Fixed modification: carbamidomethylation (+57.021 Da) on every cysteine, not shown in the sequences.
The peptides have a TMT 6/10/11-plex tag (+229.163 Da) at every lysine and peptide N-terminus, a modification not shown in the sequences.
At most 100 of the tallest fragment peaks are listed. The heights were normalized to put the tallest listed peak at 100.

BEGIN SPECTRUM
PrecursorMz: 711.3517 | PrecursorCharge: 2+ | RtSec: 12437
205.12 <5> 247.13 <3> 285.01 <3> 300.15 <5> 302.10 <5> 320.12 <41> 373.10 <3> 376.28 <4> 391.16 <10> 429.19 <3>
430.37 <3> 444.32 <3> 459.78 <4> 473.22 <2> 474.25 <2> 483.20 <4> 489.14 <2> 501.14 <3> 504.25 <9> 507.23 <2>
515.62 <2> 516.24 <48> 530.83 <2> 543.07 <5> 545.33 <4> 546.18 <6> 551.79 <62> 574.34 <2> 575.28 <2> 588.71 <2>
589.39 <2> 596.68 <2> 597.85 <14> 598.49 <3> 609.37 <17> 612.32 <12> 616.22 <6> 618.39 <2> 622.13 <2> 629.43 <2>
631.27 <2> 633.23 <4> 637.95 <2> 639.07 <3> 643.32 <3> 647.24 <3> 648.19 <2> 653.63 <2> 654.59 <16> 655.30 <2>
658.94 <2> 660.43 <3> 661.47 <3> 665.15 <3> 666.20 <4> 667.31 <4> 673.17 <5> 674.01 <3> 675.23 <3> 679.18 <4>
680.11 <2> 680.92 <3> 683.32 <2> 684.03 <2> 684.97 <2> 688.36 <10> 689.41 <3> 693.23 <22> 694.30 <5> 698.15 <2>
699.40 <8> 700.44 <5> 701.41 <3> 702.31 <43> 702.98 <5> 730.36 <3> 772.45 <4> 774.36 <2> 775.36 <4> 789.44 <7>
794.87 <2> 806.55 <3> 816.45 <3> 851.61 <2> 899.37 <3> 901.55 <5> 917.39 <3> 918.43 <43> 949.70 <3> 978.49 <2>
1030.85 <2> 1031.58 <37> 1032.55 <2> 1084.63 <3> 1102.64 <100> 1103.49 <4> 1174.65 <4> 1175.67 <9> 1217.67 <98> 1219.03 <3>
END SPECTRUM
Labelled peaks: y1 (205.12), y2 (320.12), y3 (391.16), y4 (504.25), y5 (633.23), b2 (444.32), b3 (545.33), b4 (660.43), b5 (789.44), b6 (918.43), b7 (1031.58), b8 (1102.64), b9 (1217.67), y2-18 (302.10), b8-18 (1084.63), precursor-18(2+) (702.31), b7 13C (1032.55), b8 13C (1103.49)
Top hit: TLTDEELADW (prob. 0.99)
Molecular formula: C60[13C]4H97N12[15N]O23; Error: -2.6 ppm; Backbone bonds with an ion: 8 of 9; Source protein: Signal transducer and activator of transcription 3 (Stat3, P52631); Organism: Rattus norvegicus; Measured neutral mass: 1420.689 Da; Cleavage: one end was not made by the enzyme

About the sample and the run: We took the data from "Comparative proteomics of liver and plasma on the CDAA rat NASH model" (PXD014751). The sample analysed here came from Rattus norvegicus. Sample details: strain: Han Wistar (RjHan:WI); time: 12 weeks on diet; diet: CDAA and CSAA animals mixed in one TMT plex. Proteins were proteolysed with trypsin. Instrument: Orbitrap Fusion Lumos (fragmentation by CID). Expect fragment mass errors of up to 0.5 m/z.